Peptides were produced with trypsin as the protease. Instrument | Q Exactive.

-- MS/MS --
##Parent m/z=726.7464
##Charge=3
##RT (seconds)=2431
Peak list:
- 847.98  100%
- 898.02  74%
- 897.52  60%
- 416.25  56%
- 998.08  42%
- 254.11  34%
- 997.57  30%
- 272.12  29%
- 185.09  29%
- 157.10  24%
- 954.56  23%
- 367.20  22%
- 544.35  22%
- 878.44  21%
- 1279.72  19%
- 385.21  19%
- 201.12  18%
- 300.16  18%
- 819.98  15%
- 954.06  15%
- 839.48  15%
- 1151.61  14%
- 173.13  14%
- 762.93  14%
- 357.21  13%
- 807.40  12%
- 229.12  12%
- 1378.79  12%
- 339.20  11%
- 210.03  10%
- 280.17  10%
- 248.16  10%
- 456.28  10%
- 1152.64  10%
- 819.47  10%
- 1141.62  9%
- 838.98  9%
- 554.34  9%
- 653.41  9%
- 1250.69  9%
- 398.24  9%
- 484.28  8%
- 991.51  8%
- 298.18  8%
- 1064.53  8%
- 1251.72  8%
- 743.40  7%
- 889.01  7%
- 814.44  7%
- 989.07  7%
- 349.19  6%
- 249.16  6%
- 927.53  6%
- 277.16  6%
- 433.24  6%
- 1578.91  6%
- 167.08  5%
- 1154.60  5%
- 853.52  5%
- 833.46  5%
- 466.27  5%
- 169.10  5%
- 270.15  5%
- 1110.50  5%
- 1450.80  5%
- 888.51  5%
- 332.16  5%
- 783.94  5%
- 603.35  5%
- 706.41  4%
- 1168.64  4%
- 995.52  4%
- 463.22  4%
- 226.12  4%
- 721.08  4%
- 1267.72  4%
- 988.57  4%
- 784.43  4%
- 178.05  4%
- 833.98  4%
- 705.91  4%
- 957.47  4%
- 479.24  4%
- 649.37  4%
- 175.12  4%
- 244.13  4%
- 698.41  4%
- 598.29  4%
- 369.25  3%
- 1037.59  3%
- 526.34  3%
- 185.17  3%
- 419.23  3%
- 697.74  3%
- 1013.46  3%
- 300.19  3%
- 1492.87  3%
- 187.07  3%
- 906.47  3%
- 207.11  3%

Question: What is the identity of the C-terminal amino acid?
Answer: Lysine (K).

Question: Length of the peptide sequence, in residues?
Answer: The peptide has 21 residues.

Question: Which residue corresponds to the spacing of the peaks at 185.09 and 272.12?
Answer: The gap comes to 87.03. The residue that fits is serine (S), residue mass 87.03.

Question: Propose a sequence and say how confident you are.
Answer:
1. SPSLVGINLRPGTLNDKPATK [99%]

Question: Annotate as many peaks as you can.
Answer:
248.16,y2 +TK
416.25,y4 +PA
544.35,y5 +K
1141.62,y11
649.37,y12++ +R
705.91,y13++ +L
762.93,y14++ +N
819.47,y15++ +I
847.98,y16++ +G
897.52,y17++ +V
954.06,y18++ +L
997.57,y19++ +S
697.74,y20+++ +P
185.09,b2 +SP
272.12,b3 +S
385.21,b4 +L
484.28,b5 +V
398.24,y4-H2O
526.34,y5-H2O
1279.72,y12-H2O
838.98,y16-H2O++
888.51,y17-H2O++
889.01,y17-NH3++
988.57,y19-H2O++
989.07,y19-NH3++
1037.59,y20-NH3++
167.08,b2-H2O
254.11,b3-H2O
367.20,b4-H2O
466.27,b5-H2O
157.10,a2
244.13,a3
357.21,a4
456.28,a5
721.08,prec-NH3+++
169.10,internal PA
173.13,internal SL-CO
201.12,internal SL
270.15,internal PAT
280.17,internal PSL-H2O
298.18,internal PSL
706.41,y13++ M+1
819.98,y15++ M+1
839.48,y16-H2O++ M+1
898.02,y17++ M+1
954.56,y18++ M+1
998.08,y19++ M+1